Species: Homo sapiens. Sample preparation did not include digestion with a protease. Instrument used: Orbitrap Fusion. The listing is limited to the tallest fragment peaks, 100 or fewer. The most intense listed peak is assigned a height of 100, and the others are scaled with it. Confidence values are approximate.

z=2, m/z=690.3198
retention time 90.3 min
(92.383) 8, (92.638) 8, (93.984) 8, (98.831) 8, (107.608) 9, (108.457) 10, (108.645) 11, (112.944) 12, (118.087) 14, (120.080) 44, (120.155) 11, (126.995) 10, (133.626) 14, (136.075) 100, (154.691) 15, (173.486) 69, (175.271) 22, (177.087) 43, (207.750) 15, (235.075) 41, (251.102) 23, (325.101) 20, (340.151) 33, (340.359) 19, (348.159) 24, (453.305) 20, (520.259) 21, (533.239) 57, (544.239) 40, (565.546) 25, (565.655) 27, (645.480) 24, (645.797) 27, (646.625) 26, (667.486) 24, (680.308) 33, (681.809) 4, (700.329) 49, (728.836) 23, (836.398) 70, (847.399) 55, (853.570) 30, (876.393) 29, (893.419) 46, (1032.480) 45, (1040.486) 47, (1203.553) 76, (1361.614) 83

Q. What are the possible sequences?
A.
  SM[Oxidation]IGQFGVGFYSA [firm, 99%]

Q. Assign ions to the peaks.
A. imm(F) (120.080) | imm(Y) (136.075) | y2 (177.087) | b2 (235.075) | int YS (251.102) | y3 (340.151) | b3 (348.159) | b5 (533.239) | y5 (544.239) | b6 (680.308) | p-NH3(2+) (681.809) | y7 (700.329) | b8 (836.398) | y8 (847.399) | b9-NH3 (876.393) | b9 (893.419) | y10 (1032.480) | b10 (1040.486) | b11 (1203.553)

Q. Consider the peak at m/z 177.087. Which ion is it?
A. m/z 177.087 is identified as y2, representing the last 2 residues (SA), charge 1+.

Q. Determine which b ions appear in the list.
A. b2, b3, b5, b6, b8, b9, b10 and b11.